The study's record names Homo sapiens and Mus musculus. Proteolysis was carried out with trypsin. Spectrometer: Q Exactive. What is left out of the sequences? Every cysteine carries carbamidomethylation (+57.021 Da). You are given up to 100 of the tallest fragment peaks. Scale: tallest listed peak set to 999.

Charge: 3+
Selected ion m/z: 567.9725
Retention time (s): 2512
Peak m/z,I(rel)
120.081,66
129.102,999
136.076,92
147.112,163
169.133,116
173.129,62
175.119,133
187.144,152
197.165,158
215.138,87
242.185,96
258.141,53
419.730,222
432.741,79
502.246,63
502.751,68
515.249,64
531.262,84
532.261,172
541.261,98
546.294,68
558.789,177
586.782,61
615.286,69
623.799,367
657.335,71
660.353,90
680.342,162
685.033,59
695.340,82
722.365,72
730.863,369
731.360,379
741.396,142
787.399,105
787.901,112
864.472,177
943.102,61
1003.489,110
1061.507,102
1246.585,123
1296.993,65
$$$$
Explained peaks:
* 731.360 = y13 2+ isotope
* 730.863 = y13 2+
* 623.799 = y11 2+
* 532.261 = y4
* 680.342 = y12 2+
* 175.119 = y1
* 1246.585 = y11
* 787.901 = y14 2+ isotope
* 787.399 = y14 2+
* 1061.507 = y9
* 242.185 = b2
* 136.076 = Y immonium
* 660.353 = y5
* 531.262 = y9 2+
* 615.286 = y11-NH3 2+
* 502.751 = y8 2+
* 586.782 = y10-NH3 2+
Match: KITIGQGNTEKGHYR (99%)
Mods: none
Theoretical neutral mass: 1700.8958 Da
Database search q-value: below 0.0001
Precursor neutral mass: 1700.896 Da
Stretches of unproven order: G5-Q6, N8-E10, G12-Y14